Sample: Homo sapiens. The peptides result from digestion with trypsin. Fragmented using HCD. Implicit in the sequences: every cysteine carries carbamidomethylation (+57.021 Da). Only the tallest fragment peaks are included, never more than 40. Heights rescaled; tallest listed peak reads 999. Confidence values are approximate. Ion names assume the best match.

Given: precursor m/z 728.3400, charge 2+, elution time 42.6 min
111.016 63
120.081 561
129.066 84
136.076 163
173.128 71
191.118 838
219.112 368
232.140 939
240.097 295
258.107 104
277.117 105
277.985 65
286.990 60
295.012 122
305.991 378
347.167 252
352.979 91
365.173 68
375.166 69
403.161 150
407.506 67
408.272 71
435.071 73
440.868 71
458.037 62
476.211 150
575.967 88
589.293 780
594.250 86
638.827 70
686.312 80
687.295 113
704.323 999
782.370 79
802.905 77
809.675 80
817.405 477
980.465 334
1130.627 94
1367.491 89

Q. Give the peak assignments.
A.
704.323  y6
232.140  y2
191.118  a2
589.293  y5
120.081  imm. F
817.405  y7
219.112  b2
980.465  b8
240.097  int. EQ-H2O
347.167  y3
136.076  imm. Y
476.211  b4
687.295  y6-NH3
277.117  int. FE
258.107  int. EQ
686.312  y6-H2O

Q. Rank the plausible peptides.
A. AFEQYLN(deam)LEDGR
Est. probability: 0.99
Also possible: none close

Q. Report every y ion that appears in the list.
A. y2, y3, y5, y6 and y7.

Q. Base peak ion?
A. You are looking at y6 at m/z 704.323, which corresponds to the last 6 residues (NLEDGR), charge 1+.